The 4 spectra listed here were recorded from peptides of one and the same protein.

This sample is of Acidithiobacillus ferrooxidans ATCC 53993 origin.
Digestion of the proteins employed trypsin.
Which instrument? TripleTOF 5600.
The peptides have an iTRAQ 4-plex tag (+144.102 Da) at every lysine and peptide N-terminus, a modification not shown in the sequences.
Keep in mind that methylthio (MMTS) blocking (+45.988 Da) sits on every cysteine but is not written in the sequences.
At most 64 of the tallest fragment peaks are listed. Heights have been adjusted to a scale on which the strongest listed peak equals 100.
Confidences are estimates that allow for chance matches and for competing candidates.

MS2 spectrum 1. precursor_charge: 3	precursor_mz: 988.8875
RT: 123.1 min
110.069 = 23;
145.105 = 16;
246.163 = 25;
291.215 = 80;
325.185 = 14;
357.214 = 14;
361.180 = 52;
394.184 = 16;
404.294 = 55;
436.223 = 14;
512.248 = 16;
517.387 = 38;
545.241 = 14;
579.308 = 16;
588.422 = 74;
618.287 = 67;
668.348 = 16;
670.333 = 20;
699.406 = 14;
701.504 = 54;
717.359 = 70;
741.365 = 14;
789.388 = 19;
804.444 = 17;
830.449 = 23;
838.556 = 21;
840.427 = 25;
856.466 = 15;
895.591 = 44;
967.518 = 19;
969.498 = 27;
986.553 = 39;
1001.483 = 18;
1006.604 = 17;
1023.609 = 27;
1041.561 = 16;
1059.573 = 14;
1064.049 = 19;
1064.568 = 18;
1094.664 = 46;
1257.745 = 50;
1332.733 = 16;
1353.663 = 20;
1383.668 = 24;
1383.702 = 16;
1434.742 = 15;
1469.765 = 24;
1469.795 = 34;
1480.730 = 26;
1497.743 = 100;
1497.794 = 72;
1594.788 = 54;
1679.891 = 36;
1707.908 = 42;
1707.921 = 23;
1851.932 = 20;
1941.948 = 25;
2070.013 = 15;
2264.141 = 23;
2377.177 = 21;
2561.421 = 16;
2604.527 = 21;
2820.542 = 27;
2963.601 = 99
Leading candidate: TDQEVIRPWNNPIYAQGHLAILK (99%)
Peak identities:
- H immonium, 110.069
- y1+, 291.215
- internal NPI, 325.185
- b2+, 361.180
- internal AQGH, 394.184
- y2+, 404.294
- y3+, 517.387
- y4+, 588.422
- b4+, 618.287
- y5+, 701.504
- b5+, 717.359
- b12-NH3++, 789.388
- b6+, 830.449
- y6+, 838.556
- y7+, 895.591
- b7-NH3+, 969.498
- b7+, 986.553
- y8-NH3+, 1006.604
- y17-NH3++, 1059.573
- b17++, 1064.049
- y9+, 1094.664
- y10+, 1257.745
- b10+, 1383.702
- a11+, 1469.765
- b11-NH3+, 1480.730
- b11+, 1497.743
- b12+, 1594.788
- a13+, 1679.891
- b13+, 1707.908
- b16+, 2070.013
- b18+, 2264.141
- b19+, 2377.177

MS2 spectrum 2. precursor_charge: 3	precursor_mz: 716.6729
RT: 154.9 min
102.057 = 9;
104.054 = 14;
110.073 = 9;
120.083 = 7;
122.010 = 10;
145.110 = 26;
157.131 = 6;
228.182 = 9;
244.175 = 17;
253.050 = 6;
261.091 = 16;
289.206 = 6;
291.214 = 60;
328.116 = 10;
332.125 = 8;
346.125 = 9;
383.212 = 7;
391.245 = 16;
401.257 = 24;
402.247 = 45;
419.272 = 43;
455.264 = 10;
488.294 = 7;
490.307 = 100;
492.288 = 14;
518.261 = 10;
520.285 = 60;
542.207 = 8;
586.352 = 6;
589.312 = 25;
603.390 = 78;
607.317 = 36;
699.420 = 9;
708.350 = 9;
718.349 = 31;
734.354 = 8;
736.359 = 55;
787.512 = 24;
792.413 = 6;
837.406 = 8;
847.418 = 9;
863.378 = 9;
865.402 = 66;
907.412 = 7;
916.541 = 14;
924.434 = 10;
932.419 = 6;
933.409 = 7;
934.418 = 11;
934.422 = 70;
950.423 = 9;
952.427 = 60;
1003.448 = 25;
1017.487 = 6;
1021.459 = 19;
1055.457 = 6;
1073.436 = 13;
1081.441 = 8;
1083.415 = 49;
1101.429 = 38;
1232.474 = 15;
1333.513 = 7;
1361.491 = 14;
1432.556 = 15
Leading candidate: VFESEESCMEAILAQK (99%)
Peak identities:
- M immonium, 104.054
- F immonium, 120.083
- tag ion, 145.110
- b1+, 244.175
- internal ME, 261.091
- y1+, 291.214
- internal MEA, 332.125
- internal ESE, 346.125
- b2+, 391.245
- y2-H2O+, 401.257
- y2-NH3+, 402.247
- y2+, 419.272
- y3+, 490.307
- a3+, 492.288
- b3+, 520.285
- b4-H2O+, 589.312
- y4+, 603.390
- b4+, 607.317
- b5-H2O+, 718.349
- b5+, 736.359
- y6+, 787.512
- a6+, 837.406
- b6+, 865.402
- y7+, 916.541
- a7+, 924.434
- b7-H2O+, 934.422
- b7+, 952.427
- a8+, 1073.436
- b8-H2O+, 1083.415
- b8+, 1101.429
- b9+, 1232.474
- a10+, 1333.513
- b10+, 1361.491
- b11+, 1432.556

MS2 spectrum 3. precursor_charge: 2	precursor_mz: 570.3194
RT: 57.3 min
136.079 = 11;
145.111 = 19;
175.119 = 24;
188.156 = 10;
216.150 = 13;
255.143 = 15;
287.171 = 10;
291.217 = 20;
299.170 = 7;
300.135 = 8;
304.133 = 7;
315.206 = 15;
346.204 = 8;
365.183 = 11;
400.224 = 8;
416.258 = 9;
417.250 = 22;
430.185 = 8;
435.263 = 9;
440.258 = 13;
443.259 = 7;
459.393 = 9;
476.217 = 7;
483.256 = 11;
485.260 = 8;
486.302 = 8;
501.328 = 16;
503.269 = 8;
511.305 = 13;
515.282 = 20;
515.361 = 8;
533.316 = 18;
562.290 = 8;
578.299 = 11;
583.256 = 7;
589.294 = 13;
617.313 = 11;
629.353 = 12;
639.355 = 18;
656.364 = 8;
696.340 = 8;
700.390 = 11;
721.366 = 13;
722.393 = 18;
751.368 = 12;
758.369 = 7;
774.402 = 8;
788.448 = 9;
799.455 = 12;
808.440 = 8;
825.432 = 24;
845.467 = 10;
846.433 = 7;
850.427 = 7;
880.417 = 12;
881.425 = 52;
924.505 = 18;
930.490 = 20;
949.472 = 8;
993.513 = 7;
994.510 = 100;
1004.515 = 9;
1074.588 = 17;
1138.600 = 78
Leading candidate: AVWQAPAPR (99%)
Peak identities:
- tag ion, 145.111
- y1+, 175.119
- b1+, 216.150
- y2-NH3+, 255.143
- y4+, 440.258
- y5+, 511.305
- b4+, 629.353
- y6+, 639.355
- b5+, 700.390
- y7+, 825.432
- y8+, 924.505

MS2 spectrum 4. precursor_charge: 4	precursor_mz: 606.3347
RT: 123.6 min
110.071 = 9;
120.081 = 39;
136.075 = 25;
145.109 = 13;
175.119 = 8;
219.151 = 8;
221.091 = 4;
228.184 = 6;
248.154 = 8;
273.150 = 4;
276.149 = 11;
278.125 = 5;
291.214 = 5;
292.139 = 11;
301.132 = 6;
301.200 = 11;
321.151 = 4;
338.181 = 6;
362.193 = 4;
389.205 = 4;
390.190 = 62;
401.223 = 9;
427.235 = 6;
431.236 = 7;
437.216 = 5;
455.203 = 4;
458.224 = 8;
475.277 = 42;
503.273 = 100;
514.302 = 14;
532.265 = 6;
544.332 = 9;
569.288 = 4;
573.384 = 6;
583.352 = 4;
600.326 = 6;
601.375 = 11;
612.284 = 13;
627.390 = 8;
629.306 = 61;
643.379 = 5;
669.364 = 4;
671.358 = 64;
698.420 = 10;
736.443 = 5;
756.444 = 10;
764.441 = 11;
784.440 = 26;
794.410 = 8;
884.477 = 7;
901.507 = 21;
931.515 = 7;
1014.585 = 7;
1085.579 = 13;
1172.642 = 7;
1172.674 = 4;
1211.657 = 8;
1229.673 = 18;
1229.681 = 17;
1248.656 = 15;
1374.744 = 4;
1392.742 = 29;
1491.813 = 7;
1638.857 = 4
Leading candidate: MNIPAIFVYGGTIKPGHYR (99%)
Peak identities:
- H immonium, 110.071
- F immonium, 120.081
- Y immonium, 136.075
- tag ion, 145.109
- y1+, 175.119
- internal YG, 221.091
- a1+, 248.154
- b1+, 276.149
- internal PGH, 292.139
- y2-NH3+, 321.151
- y2+, 338.181
- a2+, 362.193
- b2+, 390.190
- internal PGHY, 455.203
- a3+, 475.277
- b3+, 503.273
- y4+, 532.265
- b4+, 600.326
- y5-NH3+, 612.284
- y5+, 629.306
- b5+, 671.358
- b6+, 784.440
- y6-NH3+, 884.477
- y6+, 901.507
- b7+, 931.515
- y7+, 1014.585
- y9+, 1172.674
- y10-H2O+, 1211.657
- y10+, 1229.681
- y11-H2O+, 1374.744
- y11+, 1392.742
- y12+, 1491.813
- y13+, 1638.857

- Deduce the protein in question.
  Dihydroxy-acid dehydratase (ilvD-1, B7JB12).

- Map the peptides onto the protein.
  MNIPAIFVYGGTIKPGHYR (137-155), TDQEVIRPWNNPIYAQGHLAILK (362-384), VFESEESCMEAILAQK (410-425), AVWQAPAPR (526-534).

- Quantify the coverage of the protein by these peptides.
  The peptides include 67 of the 557 residues of the protein (12%).